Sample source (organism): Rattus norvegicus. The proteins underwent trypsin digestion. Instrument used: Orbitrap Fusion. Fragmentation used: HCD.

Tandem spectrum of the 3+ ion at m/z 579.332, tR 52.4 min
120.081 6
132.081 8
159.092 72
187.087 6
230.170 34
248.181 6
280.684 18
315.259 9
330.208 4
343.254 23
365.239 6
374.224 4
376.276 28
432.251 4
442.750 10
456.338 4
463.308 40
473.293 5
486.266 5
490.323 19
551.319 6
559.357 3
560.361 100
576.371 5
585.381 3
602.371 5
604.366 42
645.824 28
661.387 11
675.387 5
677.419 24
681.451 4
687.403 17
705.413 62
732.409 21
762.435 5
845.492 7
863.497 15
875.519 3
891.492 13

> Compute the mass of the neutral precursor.
The value is 1734.974 Da, the product of (m/z − 1.00728) and 3.

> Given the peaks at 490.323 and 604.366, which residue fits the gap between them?
Gap 114.043: asparagine (N), residue mass 114.043.

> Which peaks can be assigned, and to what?
120.081 (immonium F) | 159.092 (immonium W) | 230.170 (whole tag) | 280.684 (y3(2+)) | 315.259 (a1) | 343.254 (b1) | 376.276 (y1) | 463.308 (y2) | 490.323 (b2) | 560.361 (y3) | 576.371 (a3) | 604.366 (b3) | 675.387 (y4) | 677.419 (a4) | 687.403 (b4-18) | 705.413 (b4) | 732.409 (y5) | 845.492 (y6) | 863.497 (a5) | 891.492 (b5)

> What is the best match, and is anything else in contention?
(+229.16)-IFNTWLGDPSK(+229.16), very strong

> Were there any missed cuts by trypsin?
No site was missed.

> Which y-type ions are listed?
y1, y2, y3, y4, y5 and y6.

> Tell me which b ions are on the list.
b1, b2, b3, b4 and b5.

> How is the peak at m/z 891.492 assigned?
The m/z 891.492 peak is b5, meaning the first 5 residues (IFNTW), charge 1+.